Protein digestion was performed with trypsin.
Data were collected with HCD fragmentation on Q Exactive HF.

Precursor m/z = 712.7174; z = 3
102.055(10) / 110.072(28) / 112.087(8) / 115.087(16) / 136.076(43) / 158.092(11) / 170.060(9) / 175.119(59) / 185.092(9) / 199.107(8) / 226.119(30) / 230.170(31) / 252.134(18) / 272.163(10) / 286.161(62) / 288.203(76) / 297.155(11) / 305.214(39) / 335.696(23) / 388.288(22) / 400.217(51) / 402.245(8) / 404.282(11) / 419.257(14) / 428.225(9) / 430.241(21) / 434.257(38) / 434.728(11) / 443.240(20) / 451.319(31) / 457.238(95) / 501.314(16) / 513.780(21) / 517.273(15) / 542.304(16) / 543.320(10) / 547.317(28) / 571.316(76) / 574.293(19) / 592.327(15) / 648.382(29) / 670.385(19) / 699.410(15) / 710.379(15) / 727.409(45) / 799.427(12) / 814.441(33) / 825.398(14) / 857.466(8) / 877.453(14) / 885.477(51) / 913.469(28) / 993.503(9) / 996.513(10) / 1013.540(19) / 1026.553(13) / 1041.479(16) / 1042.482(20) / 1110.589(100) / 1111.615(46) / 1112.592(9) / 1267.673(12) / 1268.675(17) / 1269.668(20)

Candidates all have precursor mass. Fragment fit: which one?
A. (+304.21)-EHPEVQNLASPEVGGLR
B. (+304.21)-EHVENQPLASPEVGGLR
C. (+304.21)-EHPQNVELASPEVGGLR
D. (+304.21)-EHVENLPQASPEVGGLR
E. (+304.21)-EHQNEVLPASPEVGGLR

Best fit: D
Series b and y, matched ions: 12 for A, 17 for B, 11 for C, 21 for D and 11 for E.

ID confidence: confident, 99%
Peak assignments:
imm. E: 102.055
imm. H: 110.072
imm. R-NH3: 112.087
y1-NH3: 158.092
y1: 175.119
internal-SP: 185.092
internal-PQ: 226.119
b2++: 286.161
y2: 288.203
internal-PQA: 297.155
whole tag: 305.214
b3++: 335.696
b4++: 400.217
y4: 402.245
b1: 434.257
y9-NH3++: 434.728
y9++: 443.240
b5++: 457.238
y5: 501.314
b6++: 513.780
a2: 543.320
b2: 571.316
b3: 670.385
y7-NH3: 710.379
y7: 727.409
b4: 799.427
y8: 814.441
y9: 885.477
b5: 913.469
y10-NH3: 996.513
y10: 1013.540
b6: 1026.553
y11: 1110.589